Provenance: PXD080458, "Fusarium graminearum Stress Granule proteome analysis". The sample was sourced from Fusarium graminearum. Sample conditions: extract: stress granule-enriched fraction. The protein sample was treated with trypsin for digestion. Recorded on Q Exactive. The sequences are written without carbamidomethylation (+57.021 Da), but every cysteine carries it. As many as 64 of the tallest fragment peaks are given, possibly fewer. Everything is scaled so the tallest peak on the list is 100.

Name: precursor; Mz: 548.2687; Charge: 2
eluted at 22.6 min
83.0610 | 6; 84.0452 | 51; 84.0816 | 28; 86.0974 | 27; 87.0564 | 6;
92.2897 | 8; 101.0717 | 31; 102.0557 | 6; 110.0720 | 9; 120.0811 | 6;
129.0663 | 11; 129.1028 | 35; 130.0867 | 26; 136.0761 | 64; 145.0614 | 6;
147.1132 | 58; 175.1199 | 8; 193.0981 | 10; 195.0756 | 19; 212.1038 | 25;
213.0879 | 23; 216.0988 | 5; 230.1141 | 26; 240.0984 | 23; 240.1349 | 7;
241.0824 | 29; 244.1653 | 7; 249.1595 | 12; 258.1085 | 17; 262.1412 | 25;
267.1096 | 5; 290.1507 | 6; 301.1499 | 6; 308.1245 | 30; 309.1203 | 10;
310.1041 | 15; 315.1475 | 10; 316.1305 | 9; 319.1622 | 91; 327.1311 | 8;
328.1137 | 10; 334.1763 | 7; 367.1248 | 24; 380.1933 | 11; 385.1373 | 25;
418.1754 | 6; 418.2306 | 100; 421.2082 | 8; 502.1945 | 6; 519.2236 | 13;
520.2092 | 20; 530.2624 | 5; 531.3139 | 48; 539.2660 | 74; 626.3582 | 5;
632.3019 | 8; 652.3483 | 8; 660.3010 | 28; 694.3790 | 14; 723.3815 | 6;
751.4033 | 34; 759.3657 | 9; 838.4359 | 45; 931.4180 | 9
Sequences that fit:
- QESGYIVGDK | 0.99
Error: -1.4 ppm | Matched intensity: 75% | Cleavages seen: 8 of 9 | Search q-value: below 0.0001 | Observed mass: 1094.523 Da
Assignments: Imm-E-H2O = 84.0452, Imm-K-NH3 = 84.0816, Imm-L/I = 86.0974, a1 = 101.0717, Imm-E = 102.0557, y1-H2O = 129.1028, y1-NH3 = 130.0867, Imm-Y = 136.0761, int SG = 145.0614, y1 = 147.1132, a2 = 230.1141, b2-H2O = 240.0984, b2-NH3 = 241.0824, b2 = 258.1085, y2 = 262.1412, y3-H2O = 301.1499, int SGY = 308.1245, y3 = 319.1622, b3-H2O = 327.1311, b3-NH3 = 328.1137, int GYI = 334.1763, b4-NH3 = 385.1373, y4 = 418.2306, int SGYI = 421.2082, y5 = 531.3139, p-H2O++ = 539.2660, b6-H2O = 660.3010, y6 = 694.3790, y7 = 751.4033, b7-H2O = 759.3657, y8 = 838.4359, b9-H2O = 931.4180